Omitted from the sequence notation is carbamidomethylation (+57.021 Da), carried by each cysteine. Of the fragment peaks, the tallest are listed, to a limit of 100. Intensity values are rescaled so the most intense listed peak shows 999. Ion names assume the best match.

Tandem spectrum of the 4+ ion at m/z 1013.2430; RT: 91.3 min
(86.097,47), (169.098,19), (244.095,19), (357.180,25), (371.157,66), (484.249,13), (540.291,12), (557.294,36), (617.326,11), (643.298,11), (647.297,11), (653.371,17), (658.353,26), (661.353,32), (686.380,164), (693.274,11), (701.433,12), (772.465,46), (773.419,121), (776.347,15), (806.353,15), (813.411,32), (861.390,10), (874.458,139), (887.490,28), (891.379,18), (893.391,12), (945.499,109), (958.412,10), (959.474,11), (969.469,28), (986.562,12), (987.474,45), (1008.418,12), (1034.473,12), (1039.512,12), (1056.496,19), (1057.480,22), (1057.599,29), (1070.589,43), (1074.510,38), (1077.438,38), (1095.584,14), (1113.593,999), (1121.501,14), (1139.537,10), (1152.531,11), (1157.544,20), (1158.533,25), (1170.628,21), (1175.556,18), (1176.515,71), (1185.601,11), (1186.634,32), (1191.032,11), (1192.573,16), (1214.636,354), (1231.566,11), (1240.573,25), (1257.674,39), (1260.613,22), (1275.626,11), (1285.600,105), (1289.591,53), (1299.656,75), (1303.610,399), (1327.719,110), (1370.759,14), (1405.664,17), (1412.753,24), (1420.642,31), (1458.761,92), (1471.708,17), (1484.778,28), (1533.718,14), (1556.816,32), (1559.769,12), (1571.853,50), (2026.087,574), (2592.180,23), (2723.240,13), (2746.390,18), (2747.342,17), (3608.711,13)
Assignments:
y6+ 686.380
y7+ +S 773.419
y8+ +T 874.458
y9+ +A 945.499
y11+ +PA 1113.593
y11++ 557.294
y12+ +T 1214.636
y13+ +I 1327.719
y14+ +M 1458.761
y15+ +I 1571.853
y26+ 2747.342
b5+ 540.291
b6+ +L 653.371
b7+ +C 813.411
b9+ +SS 987.474
b10+ +S 1074.510
b11+ +T 1175.556
b12+ +Q 1303.610
b14+ +PA 1471.708
b24+ 2592.180
b25+ +M 2723.240
y11-H2O+ 1095.584
b9-H2O+ 969.469
b10-H2O+ 1056.496
b11-H2O+ 1157.544
b12-H2O+ 1285.600
b12-H2O++ 643.298
b23-NH3++ 1231.566
a9+ 959.474
internal PA 169.098
internal ATSP 357.180
internal PASD 371.157
imm L/I 86.097
Potential peptides:
#1 FVVGHLCSSSTQPASDIYEDEGVIMITPAATSPEITAR (fairly high)
Chemical formula: C175H277N45O61S2
Theoretical neutral mass: 4048.9398 Da
Precursor mass error: +0.8 ppm
Backbone bonds with an ion: 17 of 37
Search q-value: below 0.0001
Observed mass: 4048.943 Da
Residues the ladder does not order: F1-H5, P13-A14, S15-V23, P28-A29, P33-R38

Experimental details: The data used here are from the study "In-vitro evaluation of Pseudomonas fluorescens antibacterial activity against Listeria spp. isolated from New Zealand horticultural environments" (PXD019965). Sample: Pseudomonas fluorescens. Cultures grown 24 h in BHI broth, pelleted; whole-cell lysates urea-denatured, cysteines alkylated with iodoacetamide, trypsin digested; nanoLC-MS/MS on TripleTOF 6600 with information-dependent acquisition, ProteinPilot search against UniProt P. fluorescens. Sample conditions: material: cells; medium: BHI broth; time: 24 h growth; extract: whole-cell lysate, tryptic digest. Protease for the digest: trypsin. Spectrometer: TripleTOF 6600.